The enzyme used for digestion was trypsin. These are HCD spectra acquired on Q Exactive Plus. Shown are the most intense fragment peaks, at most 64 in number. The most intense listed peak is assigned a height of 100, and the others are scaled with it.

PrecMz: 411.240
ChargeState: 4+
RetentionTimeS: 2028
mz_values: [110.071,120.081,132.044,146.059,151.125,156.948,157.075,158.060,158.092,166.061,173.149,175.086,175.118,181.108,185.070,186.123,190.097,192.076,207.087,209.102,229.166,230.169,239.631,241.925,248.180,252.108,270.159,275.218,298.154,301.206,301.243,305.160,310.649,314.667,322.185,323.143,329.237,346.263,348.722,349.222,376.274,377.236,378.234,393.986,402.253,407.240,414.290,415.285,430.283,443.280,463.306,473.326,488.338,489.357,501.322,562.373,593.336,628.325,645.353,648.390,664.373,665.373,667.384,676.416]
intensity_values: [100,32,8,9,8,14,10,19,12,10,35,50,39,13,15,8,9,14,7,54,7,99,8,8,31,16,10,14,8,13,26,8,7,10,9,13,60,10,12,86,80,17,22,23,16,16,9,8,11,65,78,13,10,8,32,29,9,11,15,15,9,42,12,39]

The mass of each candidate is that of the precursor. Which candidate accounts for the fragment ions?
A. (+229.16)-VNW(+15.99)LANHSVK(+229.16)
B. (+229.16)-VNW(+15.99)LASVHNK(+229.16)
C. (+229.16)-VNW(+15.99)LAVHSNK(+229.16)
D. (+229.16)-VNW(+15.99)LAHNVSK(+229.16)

Pick D, (+229.16)-VNW(+15.99)LAHNVSK(+229.16). The number of matched b and y ions is 6 for A, 5 for B, 5 for C and 8 for D.

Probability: 0.90
Peak labels: 110.071 is imm(H), 230.169 is intact tag, 376.274 is y(1), 463.306 is y(2), 443.280 is b(2), 329.237 is b(1), 676.416 is y(4), 562.373 is y(3), 301.243 is a(1), 407.240 is y(5)++, 645.353 is b(3), 323.143 is internal-AHN, 628.325 is b(3)-NH3, 322.185 is internal-LAH, 415.285 is a(2)